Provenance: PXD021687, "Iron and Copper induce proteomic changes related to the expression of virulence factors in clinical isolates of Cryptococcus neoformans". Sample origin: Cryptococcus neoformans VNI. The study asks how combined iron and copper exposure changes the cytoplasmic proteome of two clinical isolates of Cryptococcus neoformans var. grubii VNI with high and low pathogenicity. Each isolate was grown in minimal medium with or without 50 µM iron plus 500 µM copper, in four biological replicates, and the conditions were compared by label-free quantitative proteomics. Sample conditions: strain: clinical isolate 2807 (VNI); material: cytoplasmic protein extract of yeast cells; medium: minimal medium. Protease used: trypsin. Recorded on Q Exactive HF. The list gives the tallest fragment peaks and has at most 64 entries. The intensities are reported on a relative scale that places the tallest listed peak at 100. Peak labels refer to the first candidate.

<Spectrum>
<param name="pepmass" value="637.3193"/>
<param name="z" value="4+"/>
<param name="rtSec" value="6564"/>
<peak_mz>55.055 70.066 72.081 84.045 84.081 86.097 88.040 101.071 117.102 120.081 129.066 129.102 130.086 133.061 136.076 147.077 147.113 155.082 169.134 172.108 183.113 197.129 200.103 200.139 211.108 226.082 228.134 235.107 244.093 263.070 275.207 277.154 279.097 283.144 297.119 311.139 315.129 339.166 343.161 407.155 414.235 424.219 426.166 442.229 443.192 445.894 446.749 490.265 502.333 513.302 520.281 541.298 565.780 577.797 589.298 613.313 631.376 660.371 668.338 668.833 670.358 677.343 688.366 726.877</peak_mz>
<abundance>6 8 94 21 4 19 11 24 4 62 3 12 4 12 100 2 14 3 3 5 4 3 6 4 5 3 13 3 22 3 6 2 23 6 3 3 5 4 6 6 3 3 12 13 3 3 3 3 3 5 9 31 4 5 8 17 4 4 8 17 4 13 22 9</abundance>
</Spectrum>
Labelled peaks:
- imm(P), 70.066
- imm(V), 72.081
- imm(E-H2O), 84.045
- imm(K-NH3), 84.081
- imm(L/I), 86.097
- imm(D), 88.040
- imm(Q), 101.071
- imm(F), 120.081
- y1-H2O, 129.102
- y1-NH3, 130.086
- imm(Y), 136.076
- y1, 147.113
- a2, 169.134
- internal QA-CO, 172.108
- b2, 197.129
- internal QA, 200.103
- internal QV-CO, 200.139
- internal QV, 228.134
- internal DQ, 244.093
- y2, 275.207
- internal YD, 279.097
- internal FY-CO, 283.144
- internal FY, 311.139
- internal QAD, 315.129
- internal DQV, 343.161
- internal YDQ, 407.155
- a5, 414.235
- b5-H2O, 424.219
- internal FYD, 426.166
- b5, 442.229
- y8^2, 446.749
- y4, 502.333
- a6, 513.302
- y9^2, 520.281
- b6, 541.298
- y10^2, 577.797
- internal PTSGVF, 589.298
- y11^2, 613.313
- y5, 631.376
- a7, 660.371
- y12-H2O^2, 668.338
- y12-NH3^2, 668.833
- b7-H2O, 670.358
- y12^2, 677.343
- b7, 688.366
- y13^2, 726.877
Proposed sequence: VPTSGVFYDQVQADFGGFENLKK, 99%
Formula: C117H172N28O36
Explained intensity: 91%
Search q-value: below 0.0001
Organism: Cryptococcus neoformans
Precursor neutral mass: 2545.248 Da
Order taken from the database: V1-P2, T3-G5, Y8-Q10, G16-F18, N20-L21